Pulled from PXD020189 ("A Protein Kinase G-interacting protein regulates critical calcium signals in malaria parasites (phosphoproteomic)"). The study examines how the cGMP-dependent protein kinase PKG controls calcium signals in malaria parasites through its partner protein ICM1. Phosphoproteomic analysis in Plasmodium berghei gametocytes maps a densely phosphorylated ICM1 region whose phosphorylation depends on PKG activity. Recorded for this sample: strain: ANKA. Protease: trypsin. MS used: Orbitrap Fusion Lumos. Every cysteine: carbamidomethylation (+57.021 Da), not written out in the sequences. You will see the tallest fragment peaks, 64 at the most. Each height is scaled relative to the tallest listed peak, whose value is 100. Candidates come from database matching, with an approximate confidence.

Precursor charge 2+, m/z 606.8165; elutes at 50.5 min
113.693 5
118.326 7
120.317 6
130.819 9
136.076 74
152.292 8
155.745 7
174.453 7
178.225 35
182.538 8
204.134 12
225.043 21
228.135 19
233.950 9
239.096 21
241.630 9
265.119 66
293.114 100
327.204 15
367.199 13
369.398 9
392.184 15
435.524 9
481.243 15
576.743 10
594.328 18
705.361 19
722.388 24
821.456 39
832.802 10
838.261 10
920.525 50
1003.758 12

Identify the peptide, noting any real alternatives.
1. YEVVQLNYGK [near certain]

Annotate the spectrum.
204.13 y2 | 367.20 y3 | 481.24 y4 | 594.33 y5 | 722.39 y6 | 821.46 y7 | 920.53 y8 | 293.11 b2 | 392.18 b3 | 705.36 y6-NH3 | 265.12 a2 | 228.14 internal VQ | 327.20 internal VVQ | 136.08 immonium Y

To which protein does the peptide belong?
NE-rich protein (PBANKA_0621300, A0A509AFF7), residues 1029 to 1038.

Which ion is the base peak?
m/z 293.114 corresponds to b2, i.e. the first 2 residues (YE), charge 1+.

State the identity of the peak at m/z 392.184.
The peak at m/z 392.184 is the ion b3, which here means the first 3 residues (YEV), charge 1+.

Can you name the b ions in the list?
b2 and b3.